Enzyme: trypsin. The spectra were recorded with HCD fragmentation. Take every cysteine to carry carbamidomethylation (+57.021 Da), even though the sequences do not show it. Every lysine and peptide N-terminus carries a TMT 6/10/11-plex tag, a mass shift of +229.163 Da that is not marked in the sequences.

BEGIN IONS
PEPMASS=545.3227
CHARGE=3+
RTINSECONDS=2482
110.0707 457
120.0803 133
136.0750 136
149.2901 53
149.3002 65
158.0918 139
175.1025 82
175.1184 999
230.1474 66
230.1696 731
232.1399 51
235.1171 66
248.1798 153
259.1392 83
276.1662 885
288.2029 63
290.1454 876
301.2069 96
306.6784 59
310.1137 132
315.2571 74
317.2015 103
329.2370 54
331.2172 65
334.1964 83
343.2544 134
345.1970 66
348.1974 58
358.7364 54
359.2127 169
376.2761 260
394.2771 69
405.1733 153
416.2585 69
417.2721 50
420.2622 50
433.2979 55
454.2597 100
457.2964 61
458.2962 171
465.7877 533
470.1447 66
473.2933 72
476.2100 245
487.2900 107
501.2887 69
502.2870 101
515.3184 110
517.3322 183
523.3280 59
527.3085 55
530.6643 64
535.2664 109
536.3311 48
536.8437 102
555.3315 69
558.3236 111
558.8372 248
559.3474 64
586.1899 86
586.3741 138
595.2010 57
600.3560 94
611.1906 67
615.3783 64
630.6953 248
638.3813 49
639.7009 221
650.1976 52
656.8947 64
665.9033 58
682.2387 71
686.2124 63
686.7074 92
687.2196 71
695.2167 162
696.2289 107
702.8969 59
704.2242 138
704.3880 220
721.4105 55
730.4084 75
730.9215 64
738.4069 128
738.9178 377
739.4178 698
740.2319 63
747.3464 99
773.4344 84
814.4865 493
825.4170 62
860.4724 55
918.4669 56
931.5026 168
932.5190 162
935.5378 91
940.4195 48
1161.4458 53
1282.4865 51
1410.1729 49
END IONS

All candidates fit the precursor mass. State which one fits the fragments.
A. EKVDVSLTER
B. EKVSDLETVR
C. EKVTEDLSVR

Answer: A

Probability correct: 99%
Marked peaks: 175.1184 [y1]; 704.3880 [y6]; 638.3813 [y9(2+)]; 359.2127 [b1]; 358.7364 [b2(2+)]; 465.7877 [b4(2+)]; 515.3184 [b5(2+)]; 558.8372 [b6(2+)]; 615.3783 [b7(2+)]; 665.9033 [b8(2+)]; 158.0918 [y1-NH3]; 656.8947 [b8-H2O(2+)]; 721.4105 [b9-H2O(2+)]; 331.2172 [a1]; 230.1696 [intact tag]